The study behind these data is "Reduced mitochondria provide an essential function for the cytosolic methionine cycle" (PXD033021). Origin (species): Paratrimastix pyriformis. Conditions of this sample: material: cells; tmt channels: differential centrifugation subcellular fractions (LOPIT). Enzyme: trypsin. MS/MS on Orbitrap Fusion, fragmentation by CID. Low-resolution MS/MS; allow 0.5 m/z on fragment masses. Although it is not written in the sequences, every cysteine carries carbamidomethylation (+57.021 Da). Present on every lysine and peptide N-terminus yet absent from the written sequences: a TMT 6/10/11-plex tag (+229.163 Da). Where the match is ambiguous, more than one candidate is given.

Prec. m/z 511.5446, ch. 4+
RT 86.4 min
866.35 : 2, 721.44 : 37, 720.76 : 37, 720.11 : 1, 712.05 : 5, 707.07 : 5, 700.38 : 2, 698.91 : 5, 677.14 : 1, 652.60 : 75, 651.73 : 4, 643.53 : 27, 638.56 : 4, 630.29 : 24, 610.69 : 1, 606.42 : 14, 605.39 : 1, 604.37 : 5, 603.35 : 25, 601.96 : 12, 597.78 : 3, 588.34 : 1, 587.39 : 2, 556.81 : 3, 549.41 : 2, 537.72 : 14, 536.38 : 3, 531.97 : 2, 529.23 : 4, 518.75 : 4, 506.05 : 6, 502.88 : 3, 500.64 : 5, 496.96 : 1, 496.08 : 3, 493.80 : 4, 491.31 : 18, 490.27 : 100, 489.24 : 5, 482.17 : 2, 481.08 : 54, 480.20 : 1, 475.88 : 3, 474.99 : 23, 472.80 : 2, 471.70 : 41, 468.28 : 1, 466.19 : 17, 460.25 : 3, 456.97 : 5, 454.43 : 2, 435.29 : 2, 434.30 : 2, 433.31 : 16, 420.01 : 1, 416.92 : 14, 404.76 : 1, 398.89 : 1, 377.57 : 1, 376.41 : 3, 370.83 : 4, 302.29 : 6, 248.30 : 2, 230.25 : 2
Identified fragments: 376.41 [y1 +K]; 433.31 [y2 +G]; 490.27 [y3 +G]; 603.35 [y4 +L]; 302.29 [y4++]; 370.83 [y5++ +H]; 606.42 [y10++]; 416.92 [b5++]; 536.38 [b8++ +PAA]; 601.96 [b9++ +M]; 652.60 [b10++ +T]; 720.76 [b11++ +H]; 481.08 [b11+++]; 537.72 [b13+++ +LG]; 643.53 [b10-H2O++]; 434.30 [y2 13C]; 491.31 [y3 13C]; 604.37 [y4 13C]
Shortlist:
  FELGRPAAMTHLGGK (prob. 0.99)
Theoretical neutral mass: 2042.1501 Da; Precursor error: -0.4 ppm; Share of listed intensity explained: 63%; Bonds covered: 8 of 14; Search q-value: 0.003; From protein: 40S ribosomal protein S8 (PAPYR_8712, A0ABQ8UH82); Measured neutral mass: 2042.149 Da